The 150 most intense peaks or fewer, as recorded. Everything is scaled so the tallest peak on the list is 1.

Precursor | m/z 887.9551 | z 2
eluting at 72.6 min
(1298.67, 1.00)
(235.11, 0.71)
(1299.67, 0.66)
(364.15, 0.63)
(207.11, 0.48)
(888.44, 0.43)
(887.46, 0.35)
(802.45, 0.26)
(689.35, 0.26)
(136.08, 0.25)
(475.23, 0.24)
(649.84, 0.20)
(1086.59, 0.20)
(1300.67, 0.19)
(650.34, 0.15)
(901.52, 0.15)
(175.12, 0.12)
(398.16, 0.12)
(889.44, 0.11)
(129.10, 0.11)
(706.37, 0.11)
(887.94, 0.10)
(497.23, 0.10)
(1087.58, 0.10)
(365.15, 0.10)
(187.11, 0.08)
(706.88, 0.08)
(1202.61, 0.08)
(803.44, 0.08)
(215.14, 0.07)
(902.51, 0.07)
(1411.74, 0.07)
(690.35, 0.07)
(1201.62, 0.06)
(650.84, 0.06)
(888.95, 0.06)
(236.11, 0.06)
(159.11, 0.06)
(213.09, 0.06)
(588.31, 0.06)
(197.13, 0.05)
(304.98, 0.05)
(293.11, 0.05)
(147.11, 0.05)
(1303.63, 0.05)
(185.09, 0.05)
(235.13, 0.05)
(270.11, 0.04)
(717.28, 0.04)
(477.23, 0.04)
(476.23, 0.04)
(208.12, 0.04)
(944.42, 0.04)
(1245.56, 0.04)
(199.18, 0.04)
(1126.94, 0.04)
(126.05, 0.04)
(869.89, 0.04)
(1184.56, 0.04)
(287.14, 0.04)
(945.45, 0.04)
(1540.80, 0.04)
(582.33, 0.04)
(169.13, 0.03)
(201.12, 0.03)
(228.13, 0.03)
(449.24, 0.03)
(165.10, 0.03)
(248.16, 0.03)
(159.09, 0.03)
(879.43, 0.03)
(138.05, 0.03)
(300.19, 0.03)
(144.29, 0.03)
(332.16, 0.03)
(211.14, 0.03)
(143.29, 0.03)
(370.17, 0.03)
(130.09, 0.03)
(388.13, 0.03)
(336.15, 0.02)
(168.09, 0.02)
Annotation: 175.12 is y1 | 475.23 is y4 | 588.31 is y5 | 689.35 is y6 | 802.45 is y7 | 901.52 is y8 | 1086.59 is y10 | 1201.62 is y11 | 1298.67 is y12 | 649.84 is y12++ | 1411.74 is y13 | 706.37 is y13++ | 1540.80 is y14 | 235.11 is b2 | 364.15 is b3 | 477.23 is b4 | 287.14 is y2-NH3 | 207.11 is a2 | 336.15 is a3 | 449.24 is a4 | 879.43 is precursor-NH3++ | 185.09 is int. PD-CO | 197.13 is int. IT-H2O | 211.14 is int. LP | 213.09 is int. PD | 215.14 is int. IT | 228.13 is int. QV | 270.11 is int. PDG | 293.11 is int. YE | 398.16 is int. PDGQ | 497.23 is int. PDGQV | 136.08 is Imm-Y | 208.12 is a2 13C | 236.11 is b2 13C | 365.15 is b3 13C | 650.34 is y12++ 13C | 650.84 is y12++ 13C2 | 690.35 is y6 13C | 706.88 is y13++ 13C | 902.51 is y8 13C | 1299.67 is y12 13C | 1300.67 is y12 13C2
Matches:
  AYELPDGQVITIGNER, very strong, 99%
PTMs: none
Precursor error: +3.3 ppm
Matched intensity: 73%
Bond coverage: 11 of 15
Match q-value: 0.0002
Stretches of unproven order: A1-Y2, G7-Q8, G13-E15

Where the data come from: Peptides were generated by digestion with trypsin. The mass spectrometer used was Q Exactive HF-X, with HCD as the fragmentation method.